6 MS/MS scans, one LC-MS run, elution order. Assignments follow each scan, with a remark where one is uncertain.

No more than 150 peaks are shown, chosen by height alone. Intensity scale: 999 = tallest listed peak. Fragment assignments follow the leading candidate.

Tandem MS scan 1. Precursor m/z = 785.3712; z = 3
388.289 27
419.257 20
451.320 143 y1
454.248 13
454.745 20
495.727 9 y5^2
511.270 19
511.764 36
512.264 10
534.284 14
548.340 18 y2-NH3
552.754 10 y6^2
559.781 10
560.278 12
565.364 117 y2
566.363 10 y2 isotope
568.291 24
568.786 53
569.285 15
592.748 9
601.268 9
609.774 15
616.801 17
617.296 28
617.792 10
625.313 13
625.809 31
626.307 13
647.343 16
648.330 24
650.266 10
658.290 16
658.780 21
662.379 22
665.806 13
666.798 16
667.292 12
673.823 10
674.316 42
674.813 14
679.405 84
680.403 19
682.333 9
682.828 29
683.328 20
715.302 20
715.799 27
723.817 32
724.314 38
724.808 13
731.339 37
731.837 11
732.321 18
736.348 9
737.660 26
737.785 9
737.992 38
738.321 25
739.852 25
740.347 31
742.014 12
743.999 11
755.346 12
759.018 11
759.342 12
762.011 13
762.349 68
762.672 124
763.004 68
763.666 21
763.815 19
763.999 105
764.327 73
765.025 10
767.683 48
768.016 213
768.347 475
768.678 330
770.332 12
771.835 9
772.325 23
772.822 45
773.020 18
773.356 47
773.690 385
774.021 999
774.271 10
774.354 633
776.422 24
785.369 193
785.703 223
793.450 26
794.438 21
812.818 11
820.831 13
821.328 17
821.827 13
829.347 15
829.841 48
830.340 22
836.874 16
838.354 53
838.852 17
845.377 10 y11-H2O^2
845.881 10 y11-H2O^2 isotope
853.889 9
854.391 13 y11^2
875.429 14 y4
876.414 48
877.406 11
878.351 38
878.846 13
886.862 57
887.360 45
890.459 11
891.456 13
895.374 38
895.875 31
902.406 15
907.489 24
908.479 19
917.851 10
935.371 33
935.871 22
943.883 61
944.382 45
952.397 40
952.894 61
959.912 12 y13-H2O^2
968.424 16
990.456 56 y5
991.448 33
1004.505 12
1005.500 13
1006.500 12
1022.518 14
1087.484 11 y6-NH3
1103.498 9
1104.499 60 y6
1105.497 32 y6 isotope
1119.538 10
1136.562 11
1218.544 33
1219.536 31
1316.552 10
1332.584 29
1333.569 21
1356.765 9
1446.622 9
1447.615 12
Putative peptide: (+304.21)-INDMEEITNDT(+79.97)ENK(+304.21)
Estimated confidence: outside chance
Observed mass: 2353.092 Da

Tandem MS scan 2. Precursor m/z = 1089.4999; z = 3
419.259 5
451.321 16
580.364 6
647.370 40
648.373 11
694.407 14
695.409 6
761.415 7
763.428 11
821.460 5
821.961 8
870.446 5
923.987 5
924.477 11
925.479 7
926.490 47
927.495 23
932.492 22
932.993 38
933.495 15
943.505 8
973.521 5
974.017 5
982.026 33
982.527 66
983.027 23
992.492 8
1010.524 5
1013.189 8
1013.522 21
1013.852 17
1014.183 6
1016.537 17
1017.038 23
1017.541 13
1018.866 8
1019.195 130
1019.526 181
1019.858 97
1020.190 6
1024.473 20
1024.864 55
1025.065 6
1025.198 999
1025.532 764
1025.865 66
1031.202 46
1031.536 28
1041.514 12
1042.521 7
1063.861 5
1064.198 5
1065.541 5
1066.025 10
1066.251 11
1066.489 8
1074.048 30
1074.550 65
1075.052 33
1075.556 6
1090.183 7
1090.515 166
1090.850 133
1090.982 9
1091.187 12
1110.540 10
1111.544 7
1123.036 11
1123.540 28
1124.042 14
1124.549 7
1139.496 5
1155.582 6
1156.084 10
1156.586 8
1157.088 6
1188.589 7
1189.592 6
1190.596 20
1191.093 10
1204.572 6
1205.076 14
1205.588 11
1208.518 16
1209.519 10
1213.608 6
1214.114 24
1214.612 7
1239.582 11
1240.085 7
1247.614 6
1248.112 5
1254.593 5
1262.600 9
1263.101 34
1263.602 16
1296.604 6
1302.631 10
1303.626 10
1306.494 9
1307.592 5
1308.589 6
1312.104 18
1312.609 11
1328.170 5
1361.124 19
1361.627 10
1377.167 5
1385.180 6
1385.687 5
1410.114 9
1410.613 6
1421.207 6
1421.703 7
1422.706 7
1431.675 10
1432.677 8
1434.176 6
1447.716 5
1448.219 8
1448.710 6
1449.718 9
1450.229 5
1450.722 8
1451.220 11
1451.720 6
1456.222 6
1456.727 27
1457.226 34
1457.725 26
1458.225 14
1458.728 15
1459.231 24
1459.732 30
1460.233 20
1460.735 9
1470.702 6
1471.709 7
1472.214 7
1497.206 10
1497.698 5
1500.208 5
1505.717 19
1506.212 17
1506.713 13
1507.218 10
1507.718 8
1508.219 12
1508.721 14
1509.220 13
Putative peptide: unknown
Observed mass: 3265.478 Da

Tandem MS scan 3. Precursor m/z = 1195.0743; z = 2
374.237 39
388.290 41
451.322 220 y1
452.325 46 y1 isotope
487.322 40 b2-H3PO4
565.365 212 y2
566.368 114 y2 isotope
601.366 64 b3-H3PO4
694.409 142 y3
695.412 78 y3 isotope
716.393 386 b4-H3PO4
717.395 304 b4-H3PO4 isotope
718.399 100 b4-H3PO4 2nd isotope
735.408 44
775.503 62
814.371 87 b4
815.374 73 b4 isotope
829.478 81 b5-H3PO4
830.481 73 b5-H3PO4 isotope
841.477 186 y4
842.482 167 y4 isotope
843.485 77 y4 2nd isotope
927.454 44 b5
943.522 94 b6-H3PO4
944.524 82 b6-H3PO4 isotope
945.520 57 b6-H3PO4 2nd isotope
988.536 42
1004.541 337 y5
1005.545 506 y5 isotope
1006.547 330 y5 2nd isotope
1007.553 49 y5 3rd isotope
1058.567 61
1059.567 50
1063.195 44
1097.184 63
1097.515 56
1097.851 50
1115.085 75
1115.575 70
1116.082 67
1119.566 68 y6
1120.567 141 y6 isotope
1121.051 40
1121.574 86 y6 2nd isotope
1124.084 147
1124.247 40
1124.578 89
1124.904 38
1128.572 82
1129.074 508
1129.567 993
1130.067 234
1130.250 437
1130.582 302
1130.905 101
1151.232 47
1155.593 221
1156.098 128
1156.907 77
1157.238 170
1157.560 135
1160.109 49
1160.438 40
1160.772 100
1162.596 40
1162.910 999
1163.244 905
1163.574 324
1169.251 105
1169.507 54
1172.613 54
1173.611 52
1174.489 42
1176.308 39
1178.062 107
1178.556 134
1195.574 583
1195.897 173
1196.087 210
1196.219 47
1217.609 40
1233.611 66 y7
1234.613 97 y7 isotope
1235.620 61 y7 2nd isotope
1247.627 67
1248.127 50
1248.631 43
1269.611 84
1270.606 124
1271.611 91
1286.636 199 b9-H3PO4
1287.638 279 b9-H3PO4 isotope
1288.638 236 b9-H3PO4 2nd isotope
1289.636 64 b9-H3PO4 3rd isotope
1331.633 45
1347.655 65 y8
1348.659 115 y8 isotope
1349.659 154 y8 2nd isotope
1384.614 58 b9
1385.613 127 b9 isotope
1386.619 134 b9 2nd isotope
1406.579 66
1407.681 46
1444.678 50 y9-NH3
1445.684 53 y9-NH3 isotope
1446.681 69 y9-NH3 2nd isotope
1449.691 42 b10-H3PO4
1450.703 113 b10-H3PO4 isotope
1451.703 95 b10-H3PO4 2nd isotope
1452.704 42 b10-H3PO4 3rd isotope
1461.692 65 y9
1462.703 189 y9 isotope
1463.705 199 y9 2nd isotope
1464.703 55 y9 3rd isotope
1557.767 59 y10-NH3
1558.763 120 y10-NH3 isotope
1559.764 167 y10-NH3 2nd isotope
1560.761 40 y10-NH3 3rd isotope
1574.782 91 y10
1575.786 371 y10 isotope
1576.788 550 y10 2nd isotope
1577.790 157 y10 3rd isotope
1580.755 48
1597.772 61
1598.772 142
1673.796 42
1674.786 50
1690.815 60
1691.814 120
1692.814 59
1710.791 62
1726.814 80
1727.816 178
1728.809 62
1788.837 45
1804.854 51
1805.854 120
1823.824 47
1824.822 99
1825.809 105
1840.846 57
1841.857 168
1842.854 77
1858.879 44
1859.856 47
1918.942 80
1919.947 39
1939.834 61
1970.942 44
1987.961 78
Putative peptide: (+304.21)-S(+79.97)LNDLNNNDYFENK(+304.21) picked at isotope +1
Estimated confidence: probable
Mods: a TMTpro tag on the N-terminus, phosphorylation on S1 and a TMTpro tag on K14
Intensity explained: 43%
Bond coverage: 10 of 13
Observed mass: 2388.134 Da (M+1 peak)

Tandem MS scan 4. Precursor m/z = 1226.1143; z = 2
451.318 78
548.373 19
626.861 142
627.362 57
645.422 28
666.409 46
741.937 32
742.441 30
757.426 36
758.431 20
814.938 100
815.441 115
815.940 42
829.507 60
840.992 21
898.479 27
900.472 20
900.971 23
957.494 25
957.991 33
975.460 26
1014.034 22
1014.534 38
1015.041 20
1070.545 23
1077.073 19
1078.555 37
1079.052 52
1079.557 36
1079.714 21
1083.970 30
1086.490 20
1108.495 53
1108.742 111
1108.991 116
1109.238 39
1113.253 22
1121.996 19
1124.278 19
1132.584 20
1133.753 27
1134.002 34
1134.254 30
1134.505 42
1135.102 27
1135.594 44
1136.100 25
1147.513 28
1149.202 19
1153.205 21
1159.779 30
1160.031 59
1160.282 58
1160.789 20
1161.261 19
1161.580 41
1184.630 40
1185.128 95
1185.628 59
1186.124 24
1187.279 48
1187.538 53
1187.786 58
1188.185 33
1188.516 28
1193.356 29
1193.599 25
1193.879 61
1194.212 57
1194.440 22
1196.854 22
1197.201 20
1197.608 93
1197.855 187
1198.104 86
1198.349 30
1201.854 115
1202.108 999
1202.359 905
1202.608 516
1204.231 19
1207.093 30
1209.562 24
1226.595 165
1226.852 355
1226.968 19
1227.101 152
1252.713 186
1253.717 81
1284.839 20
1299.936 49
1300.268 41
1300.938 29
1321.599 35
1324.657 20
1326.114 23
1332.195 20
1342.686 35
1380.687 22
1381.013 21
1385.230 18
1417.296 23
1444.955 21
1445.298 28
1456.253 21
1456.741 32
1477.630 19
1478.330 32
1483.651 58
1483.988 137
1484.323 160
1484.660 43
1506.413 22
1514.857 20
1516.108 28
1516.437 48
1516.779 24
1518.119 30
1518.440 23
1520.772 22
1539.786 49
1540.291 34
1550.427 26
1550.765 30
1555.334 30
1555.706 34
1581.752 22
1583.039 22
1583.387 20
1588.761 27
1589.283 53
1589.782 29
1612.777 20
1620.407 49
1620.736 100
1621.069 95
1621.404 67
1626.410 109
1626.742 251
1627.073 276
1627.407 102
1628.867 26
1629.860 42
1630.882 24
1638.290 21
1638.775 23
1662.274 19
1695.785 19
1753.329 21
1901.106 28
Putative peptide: unidentified
Observed mass: 2450.214 Da

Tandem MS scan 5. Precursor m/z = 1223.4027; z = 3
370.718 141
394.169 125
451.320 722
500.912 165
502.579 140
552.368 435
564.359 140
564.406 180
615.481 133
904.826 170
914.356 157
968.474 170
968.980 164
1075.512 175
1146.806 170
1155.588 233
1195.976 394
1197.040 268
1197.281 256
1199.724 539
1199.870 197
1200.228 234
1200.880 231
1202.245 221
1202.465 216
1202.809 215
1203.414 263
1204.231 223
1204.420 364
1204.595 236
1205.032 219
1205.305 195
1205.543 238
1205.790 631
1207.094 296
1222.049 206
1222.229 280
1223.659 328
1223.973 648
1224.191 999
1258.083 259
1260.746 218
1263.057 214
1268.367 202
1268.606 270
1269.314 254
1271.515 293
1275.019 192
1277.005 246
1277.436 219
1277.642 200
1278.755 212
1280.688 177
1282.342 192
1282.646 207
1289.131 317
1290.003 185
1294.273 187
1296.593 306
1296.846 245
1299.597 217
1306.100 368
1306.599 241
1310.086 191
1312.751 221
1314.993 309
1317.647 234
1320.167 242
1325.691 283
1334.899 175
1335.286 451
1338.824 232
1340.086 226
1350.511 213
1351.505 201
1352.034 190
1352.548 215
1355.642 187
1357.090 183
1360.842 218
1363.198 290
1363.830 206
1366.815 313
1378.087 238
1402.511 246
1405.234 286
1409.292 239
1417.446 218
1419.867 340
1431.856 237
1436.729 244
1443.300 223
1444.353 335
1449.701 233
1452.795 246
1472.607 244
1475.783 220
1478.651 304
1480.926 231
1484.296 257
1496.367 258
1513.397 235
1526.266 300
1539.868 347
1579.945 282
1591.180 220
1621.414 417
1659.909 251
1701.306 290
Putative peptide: not identified
Observed mass: 3667.186 Da

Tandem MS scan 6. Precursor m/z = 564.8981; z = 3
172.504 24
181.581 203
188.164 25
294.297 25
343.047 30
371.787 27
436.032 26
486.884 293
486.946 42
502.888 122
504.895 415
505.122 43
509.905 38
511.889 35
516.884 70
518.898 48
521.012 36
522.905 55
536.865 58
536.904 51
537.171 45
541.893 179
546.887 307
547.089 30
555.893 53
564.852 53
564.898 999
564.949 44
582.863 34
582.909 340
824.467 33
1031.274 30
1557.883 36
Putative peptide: no confident match
Observed mass: 1691.672 Da

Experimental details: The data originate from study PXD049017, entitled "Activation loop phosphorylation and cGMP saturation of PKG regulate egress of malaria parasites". The sample derives from Plasmodium falciparum 3D7. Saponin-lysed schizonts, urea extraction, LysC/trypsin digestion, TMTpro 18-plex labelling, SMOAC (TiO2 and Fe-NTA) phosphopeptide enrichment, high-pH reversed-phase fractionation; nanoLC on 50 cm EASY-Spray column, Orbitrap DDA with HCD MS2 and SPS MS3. Experimental condition: strain: 3D7; material: schizonts; treatment: compound 2 for 2 h then washout for 15 min; extract: phosphopeptides (SMOAC TiO2 and Fe-NTA), high pH reversed-phase fraction; tmt mix: PKG-GFP control, pkg T695A and pkg T695E lines (rapamycin treated), 3 biological x 2 technical replicates; fraction: 4. Protein digestion was performed with trypsin. MS instrument: Orbitrap Eclipse | fragmentation: CID.